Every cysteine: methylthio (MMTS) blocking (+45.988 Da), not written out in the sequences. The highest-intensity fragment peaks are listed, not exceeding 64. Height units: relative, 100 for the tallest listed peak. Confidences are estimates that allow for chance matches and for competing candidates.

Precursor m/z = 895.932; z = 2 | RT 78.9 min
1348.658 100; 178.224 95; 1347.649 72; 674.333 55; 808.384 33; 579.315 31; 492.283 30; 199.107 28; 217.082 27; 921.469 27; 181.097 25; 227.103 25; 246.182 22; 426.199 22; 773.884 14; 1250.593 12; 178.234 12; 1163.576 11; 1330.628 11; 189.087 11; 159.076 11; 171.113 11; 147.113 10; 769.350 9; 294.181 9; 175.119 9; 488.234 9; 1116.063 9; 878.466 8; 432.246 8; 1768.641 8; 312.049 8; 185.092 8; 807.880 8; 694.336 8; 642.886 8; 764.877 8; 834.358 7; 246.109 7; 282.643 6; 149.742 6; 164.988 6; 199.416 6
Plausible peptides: {"TGSPTPSNQLNDSPTFK": "99%"}
Molecular formula: C76H119N21O29 | Monoisotopic mass: 1789.8483 Da | Matched intensity: 62% | Bond coverage: 12 of 16 | From protein: Histone-lysine N-methyltransferase SETD2 (Setd2, E9Q5F9) | Location: 612-628 | Observed mass: 1789.849 Da | Residues whose order the peaks leave open: T1-G2, P4-T5, N8-Q9, P14-T15
Matched peaks:
y(1): 147.11
y(2): 294.18
y(4): 492.28
y(5): 579.32
y(6): 694.34
y(7): 808.38
y(8): 921.47
y(10): 1163.58
y(11): 1250.59
y(12): 1347.65
y(12)^2+: 674.33
b(2): 159.08
b(3): 246.11
y(12)-NH3: 1330.63
y(14)-NH3^2+: 764.88
b(5)-H2O: 426.20
internal PT-CO: 171.11
internal PT-H2O: 181.10
internal SP: 185.09
internal PT: 199.11
y(12) 13C: 1348.66

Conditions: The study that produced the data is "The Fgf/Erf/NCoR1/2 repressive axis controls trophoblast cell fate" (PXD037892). The analysed material came from Mus musculus. Recorded for this sample: strain: TSGFP trophoblast stem cell line; material: trophoblast stem cells; genotype: Tbl1x-3xFlag overexpression; treatment: PD0325901; dose: 3 µM; extract: anti-FLAG co-immunoprecipitation of nuclear extract, on-bead digest; method: Orbitrap Fusion Lumos. Digested with trypsin. Method used for fragmentation: HCD.